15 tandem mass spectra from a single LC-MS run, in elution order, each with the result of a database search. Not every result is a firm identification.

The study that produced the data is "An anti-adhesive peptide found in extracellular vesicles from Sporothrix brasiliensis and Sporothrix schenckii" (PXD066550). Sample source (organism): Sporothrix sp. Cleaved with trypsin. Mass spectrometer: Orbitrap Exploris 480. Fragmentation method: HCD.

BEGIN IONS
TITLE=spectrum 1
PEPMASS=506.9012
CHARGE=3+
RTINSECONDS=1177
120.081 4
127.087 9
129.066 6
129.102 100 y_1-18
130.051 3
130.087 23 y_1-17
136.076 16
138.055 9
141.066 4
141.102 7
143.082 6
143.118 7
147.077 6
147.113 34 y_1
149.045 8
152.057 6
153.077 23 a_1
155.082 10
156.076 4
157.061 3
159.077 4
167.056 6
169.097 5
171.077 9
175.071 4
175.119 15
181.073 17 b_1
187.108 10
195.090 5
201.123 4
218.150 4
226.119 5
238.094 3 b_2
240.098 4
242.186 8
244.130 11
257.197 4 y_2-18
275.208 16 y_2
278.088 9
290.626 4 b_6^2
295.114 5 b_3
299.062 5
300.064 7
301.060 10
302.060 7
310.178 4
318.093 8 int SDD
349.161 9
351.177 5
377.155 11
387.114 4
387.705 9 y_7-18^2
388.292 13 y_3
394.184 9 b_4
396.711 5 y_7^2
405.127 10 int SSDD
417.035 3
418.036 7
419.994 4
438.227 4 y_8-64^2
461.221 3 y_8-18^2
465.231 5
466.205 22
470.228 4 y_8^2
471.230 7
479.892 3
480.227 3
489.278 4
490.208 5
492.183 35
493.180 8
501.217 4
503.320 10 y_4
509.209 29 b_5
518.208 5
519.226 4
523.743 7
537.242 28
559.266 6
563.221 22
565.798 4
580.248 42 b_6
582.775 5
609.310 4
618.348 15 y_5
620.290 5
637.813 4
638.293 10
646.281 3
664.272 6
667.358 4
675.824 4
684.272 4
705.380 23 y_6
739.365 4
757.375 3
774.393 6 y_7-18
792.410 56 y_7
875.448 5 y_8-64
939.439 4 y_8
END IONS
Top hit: (carb)-HGGVDAM(ox)SSDDLKK
Probability correct: 0.90
Other contenders: n/a

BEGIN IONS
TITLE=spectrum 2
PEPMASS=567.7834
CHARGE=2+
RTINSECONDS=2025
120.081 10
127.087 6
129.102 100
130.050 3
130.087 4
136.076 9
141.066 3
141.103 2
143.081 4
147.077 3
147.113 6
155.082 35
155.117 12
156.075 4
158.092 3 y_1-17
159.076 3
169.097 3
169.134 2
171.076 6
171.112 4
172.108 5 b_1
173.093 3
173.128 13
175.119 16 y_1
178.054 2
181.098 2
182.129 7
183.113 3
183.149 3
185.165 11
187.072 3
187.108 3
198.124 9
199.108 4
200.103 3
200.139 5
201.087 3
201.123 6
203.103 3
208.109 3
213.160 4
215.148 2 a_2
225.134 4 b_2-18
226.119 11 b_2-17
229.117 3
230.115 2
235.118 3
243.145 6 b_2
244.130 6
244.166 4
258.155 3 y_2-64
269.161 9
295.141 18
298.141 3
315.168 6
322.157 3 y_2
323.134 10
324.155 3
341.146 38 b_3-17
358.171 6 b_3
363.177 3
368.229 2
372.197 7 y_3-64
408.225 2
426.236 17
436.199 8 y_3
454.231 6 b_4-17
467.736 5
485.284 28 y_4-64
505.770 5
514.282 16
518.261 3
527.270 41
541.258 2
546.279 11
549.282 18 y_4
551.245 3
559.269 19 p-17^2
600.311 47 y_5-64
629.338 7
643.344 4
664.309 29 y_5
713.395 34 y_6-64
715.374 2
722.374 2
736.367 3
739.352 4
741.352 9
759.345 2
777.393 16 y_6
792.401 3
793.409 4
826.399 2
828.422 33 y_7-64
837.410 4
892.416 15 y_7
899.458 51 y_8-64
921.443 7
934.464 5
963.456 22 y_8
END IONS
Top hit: (carb)-KADIDLNM(ox)R
Probability correct: 0.90
Other contenders: n/a

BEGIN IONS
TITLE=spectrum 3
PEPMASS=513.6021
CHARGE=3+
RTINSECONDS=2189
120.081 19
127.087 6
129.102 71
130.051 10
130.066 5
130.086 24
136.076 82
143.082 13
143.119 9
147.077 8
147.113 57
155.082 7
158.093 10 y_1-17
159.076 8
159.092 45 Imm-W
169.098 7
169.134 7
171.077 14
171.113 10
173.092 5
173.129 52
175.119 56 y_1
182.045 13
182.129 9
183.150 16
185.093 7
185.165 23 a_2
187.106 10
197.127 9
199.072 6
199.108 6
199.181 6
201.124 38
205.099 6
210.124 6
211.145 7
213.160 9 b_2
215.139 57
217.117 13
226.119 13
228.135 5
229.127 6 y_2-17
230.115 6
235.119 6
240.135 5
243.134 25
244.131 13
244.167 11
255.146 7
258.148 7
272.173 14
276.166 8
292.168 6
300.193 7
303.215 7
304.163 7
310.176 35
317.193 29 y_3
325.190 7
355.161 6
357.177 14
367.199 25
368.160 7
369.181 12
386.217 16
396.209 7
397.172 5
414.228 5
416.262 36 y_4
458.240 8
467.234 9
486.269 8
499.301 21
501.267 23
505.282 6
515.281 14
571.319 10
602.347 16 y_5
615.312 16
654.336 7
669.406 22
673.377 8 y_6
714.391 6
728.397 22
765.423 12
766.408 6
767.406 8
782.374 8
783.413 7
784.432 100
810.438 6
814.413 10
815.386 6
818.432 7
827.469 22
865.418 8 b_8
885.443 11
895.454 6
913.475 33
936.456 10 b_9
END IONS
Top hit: IVQHTNGDAWVAAR selected as M+1
Probability correct: 0.85
Other contenders: n/a

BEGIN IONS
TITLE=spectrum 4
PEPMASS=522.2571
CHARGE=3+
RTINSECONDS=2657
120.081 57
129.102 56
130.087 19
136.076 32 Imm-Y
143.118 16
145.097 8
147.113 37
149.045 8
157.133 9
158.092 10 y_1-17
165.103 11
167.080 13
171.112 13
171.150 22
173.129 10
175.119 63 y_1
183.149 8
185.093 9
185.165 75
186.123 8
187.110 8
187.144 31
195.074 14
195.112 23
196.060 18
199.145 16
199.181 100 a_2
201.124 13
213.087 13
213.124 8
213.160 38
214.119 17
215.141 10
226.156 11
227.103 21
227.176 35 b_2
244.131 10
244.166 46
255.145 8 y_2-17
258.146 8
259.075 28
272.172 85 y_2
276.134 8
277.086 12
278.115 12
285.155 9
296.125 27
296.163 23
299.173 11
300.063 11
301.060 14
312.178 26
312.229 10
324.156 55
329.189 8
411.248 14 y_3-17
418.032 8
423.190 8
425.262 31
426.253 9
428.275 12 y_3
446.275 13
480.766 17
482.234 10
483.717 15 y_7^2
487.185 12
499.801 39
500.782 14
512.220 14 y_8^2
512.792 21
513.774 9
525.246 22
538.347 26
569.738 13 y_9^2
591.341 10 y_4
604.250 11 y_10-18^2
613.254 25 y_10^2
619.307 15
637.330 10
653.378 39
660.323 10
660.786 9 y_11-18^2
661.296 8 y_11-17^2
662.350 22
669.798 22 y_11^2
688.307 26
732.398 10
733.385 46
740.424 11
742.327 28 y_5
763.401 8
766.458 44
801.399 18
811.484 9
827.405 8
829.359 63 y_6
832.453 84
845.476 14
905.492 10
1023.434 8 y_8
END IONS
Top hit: LLLSDGHSC(triox)YRPR
Probability correct: 0.90
Other contenders: n/a

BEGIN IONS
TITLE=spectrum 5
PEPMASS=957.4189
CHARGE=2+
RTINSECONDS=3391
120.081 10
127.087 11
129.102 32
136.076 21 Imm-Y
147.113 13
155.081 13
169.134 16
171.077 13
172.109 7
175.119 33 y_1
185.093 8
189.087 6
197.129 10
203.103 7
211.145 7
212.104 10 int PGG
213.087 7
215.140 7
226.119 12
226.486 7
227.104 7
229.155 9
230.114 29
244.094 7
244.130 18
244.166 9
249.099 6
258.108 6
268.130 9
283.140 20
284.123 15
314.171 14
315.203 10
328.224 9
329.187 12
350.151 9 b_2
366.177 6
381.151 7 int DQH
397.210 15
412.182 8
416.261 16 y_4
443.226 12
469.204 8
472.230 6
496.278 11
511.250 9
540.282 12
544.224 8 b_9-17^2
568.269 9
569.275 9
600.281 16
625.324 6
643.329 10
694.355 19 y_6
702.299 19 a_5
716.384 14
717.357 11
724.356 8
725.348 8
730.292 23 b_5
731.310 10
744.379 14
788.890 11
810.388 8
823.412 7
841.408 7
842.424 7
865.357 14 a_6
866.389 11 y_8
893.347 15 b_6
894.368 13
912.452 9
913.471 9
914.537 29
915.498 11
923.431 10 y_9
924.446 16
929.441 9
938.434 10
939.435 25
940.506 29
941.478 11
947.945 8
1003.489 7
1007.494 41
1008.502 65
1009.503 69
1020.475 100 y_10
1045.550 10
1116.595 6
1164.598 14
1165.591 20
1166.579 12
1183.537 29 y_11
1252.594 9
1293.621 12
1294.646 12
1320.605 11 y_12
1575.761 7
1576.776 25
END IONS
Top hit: YWDQHYPGGDYDAVAR selected as M+1
Probability correct: 0.99
Other contenders: n/a

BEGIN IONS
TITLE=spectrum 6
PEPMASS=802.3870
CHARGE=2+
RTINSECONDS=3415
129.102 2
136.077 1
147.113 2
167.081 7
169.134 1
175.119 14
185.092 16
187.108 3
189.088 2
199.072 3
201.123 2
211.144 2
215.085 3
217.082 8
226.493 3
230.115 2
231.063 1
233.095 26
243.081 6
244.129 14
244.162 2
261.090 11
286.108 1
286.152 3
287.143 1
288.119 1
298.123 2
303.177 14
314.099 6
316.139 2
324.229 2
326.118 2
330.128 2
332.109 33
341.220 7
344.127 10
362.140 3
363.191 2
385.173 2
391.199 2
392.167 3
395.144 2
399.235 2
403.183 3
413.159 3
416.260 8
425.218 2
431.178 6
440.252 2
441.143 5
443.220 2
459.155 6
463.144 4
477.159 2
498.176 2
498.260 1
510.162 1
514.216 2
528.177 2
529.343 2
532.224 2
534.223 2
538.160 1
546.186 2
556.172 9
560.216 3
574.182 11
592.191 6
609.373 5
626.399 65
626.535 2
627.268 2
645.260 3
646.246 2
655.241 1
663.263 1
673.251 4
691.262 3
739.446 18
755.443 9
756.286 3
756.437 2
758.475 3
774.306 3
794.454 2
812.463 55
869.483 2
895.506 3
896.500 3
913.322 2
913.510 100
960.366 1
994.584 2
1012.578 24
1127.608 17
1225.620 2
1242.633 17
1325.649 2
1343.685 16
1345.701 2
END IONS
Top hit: no confident match

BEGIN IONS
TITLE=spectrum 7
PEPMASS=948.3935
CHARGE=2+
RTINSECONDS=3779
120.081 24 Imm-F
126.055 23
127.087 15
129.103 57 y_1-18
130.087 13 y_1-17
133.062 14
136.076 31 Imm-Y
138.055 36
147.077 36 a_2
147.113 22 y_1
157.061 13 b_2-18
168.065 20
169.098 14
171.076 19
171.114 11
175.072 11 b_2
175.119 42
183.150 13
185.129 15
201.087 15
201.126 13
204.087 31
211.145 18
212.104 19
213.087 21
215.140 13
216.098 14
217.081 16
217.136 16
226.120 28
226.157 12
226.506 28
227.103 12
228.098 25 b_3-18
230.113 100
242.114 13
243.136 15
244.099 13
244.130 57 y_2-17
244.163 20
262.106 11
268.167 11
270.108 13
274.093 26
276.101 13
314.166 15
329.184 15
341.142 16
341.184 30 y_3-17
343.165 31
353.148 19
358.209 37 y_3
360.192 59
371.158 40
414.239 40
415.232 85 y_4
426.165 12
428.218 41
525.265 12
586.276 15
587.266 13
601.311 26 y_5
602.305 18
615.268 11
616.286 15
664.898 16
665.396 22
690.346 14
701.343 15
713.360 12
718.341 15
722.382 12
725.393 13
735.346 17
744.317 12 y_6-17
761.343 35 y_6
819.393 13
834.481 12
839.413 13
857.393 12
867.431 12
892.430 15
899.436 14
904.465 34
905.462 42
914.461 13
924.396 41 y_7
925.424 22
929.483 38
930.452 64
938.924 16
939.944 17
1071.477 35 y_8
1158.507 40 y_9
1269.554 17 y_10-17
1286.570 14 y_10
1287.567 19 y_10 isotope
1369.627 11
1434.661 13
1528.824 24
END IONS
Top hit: SSASEM(ox)QSFYC(cam)WGPNK selected as M+1
Probability correct: 0.99
Other contenders: n/a

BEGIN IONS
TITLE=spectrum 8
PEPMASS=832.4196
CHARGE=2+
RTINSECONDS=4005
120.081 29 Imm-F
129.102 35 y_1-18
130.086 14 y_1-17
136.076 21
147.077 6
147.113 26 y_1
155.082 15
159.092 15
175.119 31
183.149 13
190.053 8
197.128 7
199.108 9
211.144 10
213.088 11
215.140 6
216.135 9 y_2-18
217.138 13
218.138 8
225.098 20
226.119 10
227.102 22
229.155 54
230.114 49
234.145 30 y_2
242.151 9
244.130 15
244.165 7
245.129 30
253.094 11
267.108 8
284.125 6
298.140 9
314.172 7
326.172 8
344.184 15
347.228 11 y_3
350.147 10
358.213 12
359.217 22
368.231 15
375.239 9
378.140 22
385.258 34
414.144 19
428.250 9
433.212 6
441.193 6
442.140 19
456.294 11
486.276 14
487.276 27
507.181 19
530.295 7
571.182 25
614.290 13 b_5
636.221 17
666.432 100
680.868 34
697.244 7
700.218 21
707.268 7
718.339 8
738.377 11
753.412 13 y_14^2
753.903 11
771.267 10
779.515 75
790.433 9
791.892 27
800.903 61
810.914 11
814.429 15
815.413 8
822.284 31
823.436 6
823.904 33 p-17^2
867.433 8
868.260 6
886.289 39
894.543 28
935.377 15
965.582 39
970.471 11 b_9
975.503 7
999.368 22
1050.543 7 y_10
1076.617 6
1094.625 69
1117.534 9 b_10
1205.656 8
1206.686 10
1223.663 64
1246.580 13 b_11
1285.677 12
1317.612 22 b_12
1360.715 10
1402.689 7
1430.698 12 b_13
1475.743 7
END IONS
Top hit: (carb)-DEGIRPGTTFEALSK
Probability correct: 0.35
Other contenders: n/a

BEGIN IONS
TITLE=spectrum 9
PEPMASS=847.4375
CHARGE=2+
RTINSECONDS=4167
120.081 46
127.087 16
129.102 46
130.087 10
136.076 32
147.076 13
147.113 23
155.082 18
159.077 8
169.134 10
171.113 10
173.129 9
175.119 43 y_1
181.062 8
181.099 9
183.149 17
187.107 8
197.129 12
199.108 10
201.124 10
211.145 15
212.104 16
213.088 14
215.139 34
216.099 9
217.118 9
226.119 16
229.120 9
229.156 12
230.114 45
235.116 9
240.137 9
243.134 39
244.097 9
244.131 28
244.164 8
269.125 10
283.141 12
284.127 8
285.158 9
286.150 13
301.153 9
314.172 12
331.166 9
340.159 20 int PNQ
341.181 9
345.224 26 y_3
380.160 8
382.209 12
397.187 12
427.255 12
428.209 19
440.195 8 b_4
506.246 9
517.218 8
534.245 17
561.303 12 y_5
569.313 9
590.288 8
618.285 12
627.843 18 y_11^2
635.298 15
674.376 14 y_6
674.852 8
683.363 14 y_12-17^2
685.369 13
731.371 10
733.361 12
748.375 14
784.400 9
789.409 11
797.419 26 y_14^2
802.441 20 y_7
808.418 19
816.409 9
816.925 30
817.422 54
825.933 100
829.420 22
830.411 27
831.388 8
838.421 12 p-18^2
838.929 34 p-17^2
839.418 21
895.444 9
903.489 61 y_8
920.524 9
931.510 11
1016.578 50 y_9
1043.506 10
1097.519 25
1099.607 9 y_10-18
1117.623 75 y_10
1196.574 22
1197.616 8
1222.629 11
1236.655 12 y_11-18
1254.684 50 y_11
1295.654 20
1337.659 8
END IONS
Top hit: (carb)-GPNQHTITQITDAVR
Probability correct: 0.75
Other contenders: n/a

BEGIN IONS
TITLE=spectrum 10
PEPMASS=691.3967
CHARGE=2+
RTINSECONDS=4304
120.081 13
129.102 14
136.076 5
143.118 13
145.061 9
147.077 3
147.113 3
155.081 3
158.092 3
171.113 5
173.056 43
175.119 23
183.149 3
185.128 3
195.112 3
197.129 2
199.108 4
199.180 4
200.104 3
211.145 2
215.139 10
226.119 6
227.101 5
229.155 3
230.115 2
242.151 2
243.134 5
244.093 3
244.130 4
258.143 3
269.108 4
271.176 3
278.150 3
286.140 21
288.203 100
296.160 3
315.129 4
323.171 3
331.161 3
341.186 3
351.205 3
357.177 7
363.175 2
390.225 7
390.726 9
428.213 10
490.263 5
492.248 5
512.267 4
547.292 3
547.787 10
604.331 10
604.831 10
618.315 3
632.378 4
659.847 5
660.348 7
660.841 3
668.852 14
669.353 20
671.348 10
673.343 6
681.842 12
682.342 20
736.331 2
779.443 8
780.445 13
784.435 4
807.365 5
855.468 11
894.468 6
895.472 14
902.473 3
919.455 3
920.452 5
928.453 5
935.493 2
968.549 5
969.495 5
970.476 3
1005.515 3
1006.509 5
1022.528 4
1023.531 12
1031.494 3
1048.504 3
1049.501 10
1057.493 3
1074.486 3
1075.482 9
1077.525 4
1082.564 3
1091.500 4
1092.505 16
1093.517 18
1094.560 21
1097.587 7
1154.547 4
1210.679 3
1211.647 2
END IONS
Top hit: no confident match

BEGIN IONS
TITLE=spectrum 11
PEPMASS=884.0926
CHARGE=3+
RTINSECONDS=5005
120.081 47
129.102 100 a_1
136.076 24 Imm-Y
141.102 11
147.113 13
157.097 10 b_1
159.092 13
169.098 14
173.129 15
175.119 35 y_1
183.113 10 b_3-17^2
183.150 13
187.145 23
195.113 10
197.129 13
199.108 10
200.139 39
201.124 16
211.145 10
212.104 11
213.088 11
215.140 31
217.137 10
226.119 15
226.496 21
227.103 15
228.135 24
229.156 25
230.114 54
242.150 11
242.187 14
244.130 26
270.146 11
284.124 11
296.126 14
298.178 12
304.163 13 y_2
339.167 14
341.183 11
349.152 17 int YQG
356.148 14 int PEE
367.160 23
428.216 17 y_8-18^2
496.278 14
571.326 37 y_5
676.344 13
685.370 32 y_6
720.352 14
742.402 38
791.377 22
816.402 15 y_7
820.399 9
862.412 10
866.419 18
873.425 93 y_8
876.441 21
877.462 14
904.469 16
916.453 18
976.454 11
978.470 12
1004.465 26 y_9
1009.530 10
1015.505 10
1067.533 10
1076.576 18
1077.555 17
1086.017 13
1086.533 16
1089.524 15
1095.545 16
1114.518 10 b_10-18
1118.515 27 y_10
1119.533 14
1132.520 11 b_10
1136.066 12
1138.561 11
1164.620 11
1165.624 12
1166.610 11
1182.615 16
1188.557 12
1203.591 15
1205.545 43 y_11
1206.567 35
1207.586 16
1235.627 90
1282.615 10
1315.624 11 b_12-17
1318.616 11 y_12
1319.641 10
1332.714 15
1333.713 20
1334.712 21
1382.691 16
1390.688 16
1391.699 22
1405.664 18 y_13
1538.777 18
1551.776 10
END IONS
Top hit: (carb)-LKPEEYQGGSISISNMGMNPAVER
Probability correct: 0.55
Other contenders: n/a

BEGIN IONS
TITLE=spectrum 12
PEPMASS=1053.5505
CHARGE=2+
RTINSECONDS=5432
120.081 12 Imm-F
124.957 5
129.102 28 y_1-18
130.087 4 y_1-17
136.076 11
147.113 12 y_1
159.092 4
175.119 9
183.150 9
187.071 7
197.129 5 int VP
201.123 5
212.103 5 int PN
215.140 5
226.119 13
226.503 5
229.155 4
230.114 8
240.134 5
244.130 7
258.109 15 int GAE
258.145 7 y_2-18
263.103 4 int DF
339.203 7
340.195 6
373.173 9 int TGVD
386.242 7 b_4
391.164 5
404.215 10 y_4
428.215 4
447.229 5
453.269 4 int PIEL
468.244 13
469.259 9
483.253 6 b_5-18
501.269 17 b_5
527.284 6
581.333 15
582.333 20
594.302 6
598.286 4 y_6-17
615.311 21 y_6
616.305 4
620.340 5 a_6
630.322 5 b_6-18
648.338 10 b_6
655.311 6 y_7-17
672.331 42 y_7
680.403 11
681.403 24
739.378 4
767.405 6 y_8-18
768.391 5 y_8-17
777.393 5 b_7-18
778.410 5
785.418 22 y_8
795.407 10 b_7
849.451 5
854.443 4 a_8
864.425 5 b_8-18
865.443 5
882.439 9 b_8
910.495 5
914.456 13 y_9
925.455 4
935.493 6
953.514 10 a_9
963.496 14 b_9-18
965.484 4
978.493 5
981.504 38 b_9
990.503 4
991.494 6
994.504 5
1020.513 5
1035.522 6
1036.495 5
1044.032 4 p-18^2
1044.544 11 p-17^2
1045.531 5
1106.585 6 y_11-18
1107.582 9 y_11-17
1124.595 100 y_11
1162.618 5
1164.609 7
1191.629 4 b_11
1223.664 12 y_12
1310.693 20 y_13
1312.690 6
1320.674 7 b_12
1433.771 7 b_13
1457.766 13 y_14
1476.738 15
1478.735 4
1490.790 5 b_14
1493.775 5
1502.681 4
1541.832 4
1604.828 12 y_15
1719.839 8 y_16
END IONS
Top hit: KTGVDFFSVPIELGPNGAEK selected as M+1
Probability correct: 0.99
Other contenders: n/a

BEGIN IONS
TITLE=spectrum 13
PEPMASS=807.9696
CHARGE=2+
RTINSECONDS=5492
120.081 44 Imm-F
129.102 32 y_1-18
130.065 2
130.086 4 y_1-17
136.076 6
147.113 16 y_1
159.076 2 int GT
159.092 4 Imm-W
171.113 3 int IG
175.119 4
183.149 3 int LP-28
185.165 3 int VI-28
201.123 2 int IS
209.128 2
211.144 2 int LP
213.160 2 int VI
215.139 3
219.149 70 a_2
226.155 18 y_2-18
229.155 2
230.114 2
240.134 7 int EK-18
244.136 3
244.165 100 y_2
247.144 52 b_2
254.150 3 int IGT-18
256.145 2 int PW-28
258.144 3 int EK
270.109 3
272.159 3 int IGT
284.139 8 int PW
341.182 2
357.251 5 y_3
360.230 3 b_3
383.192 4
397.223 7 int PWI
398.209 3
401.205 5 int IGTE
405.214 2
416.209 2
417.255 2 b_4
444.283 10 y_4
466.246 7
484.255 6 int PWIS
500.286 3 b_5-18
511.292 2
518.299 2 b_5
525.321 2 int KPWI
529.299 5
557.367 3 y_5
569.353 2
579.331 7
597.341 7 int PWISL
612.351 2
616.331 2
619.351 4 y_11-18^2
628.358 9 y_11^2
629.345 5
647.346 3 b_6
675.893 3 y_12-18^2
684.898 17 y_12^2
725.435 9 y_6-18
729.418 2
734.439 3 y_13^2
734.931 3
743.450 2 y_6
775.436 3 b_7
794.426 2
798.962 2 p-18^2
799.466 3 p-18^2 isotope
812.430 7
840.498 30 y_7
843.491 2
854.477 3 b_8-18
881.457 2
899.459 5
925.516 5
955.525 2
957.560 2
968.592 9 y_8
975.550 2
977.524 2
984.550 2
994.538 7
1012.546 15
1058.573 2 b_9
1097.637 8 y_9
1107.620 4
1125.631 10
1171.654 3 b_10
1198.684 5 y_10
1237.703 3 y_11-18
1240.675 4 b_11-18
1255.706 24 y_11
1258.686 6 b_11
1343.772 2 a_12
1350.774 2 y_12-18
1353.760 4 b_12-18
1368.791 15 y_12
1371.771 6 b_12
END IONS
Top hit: FVIGTEKPWISLPK
Probability correct: 0.99
Other contenders: n/a

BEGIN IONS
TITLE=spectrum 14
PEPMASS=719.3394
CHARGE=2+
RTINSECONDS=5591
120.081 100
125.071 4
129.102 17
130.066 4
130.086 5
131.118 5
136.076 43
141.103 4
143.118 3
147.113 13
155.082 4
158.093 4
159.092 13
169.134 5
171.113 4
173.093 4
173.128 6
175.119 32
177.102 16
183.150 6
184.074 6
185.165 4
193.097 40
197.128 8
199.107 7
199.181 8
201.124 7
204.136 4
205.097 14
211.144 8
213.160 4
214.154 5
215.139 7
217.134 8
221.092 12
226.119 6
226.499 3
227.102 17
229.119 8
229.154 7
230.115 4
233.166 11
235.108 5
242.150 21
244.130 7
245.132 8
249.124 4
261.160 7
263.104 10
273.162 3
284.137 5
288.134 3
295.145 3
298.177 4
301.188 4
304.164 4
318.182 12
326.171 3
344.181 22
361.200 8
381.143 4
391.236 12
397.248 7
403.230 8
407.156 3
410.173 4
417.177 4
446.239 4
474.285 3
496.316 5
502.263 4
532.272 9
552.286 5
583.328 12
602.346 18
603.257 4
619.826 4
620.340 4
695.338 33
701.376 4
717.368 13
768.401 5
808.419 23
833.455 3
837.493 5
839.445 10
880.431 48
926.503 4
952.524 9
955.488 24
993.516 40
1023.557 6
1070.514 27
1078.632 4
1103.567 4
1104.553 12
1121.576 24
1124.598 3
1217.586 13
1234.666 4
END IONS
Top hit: not identified

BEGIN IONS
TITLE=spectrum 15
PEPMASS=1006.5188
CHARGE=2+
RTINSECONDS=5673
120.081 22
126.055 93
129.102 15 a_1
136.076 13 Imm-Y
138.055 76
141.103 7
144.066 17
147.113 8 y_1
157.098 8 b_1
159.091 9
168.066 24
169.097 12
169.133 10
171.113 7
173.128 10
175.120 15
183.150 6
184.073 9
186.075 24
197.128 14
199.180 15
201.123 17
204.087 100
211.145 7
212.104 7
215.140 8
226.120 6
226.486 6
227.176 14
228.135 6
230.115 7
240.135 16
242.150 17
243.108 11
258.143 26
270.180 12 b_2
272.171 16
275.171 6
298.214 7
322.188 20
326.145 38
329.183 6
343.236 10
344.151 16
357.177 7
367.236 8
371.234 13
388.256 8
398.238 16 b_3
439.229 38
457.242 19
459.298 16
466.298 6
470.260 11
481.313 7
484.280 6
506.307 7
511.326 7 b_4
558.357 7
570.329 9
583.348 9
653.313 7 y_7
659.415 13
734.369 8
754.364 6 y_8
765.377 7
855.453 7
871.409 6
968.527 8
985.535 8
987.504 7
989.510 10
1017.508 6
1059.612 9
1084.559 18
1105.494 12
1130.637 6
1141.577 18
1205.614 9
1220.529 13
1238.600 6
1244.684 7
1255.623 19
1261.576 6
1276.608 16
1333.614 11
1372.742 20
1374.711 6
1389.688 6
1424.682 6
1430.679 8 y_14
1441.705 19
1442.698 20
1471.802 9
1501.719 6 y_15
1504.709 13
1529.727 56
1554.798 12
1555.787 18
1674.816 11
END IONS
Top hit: (carb)-LLQLAGIEDVYTSSSGSTK
Probability correct: 0.40
Other contenders: n/a